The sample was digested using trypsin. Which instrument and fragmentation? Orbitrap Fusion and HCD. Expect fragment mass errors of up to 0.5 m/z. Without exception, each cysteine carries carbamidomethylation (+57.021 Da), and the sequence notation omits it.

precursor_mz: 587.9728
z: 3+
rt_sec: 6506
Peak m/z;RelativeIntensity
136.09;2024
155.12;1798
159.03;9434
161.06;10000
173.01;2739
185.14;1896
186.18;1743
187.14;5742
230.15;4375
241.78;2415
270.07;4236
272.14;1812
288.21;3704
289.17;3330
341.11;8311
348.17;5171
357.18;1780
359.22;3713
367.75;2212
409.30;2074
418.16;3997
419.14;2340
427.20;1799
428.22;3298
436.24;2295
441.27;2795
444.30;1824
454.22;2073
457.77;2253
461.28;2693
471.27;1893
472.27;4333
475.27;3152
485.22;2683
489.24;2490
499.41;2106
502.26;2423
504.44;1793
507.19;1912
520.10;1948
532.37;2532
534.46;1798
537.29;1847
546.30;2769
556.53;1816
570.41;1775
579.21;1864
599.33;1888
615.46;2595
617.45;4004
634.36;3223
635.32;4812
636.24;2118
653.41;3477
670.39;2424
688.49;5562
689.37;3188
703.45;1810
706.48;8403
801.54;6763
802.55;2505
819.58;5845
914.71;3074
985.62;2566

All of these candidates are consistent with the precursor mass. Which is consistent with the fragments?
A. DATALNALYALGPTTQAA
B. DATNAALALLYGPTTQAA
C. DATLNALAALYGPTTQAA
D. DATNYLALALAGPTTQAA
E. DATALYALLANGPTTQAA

E, that is, DATALYALLANGPTTQAA. Totals of matched b and y ions: 6 for A, 4 for B, 4 for C, 4 for D and 9 for E.

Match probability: 99%
Identified fragments: 136.09 -> imm. Y, 161.06 -> y2, 187.14 -> b2, 272.14 -> y3-NH3, 288.21 -> b3, 289.17 -> y3, 359.22 -> b4, 444.30 -> a5, 454.22 -> b5-H2O, 457.77 -> b9-H2O++, 472.27 -> b5, 502.26 -> b10++, 635.32 -> b6, 636.24 -> b6 iso1, 706.48 -> b7, 801.54 -> b16++, 819.58 -> b8, 985.62 -> b10-H2O